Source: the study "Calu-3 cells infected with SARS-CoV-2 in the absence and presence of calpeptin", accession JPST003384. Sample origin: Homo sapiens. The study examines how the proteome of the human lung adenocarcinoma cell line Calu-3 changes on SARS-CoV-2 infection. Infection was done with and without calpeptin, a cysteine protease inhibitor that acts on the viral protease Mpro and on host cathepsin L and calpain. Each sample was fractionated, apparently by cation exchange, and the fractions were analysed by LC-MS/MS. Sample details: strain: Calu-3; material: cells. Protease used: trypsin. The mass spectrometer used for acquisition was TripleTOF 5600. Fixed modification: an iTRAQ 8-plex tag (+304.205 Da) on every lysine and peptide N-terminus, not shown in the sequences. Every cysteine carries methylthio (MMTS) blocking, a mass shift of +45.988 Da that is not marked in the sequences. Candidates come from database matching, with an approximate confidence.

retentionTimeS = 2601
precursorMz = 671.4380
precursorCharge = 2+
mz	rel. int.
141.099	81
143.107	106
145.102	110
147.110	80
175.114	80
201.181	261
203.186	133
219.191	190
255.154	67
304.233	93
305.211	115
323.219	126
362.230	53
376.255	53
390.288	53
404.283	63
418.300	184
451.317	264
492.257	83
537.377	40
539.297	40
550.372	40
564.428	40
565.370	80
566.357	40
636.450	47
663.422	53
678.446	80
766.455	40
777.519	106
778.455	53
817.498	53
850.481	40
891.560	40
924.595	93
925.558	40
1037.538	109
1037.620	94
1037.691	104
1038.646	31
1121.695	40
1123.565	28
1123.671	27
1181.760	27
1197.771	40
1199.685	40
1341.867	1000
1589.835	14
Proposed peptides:
#1 LFVGGIK (prob. 0.60)
Observed mass: 1340.861 Da
Peak assignments: b1 418.30, y1 451.32, a2 537.38, b2 565.37, a3 636.45, y4 678.45, y5 777.52, b6 891.56, y6 924.60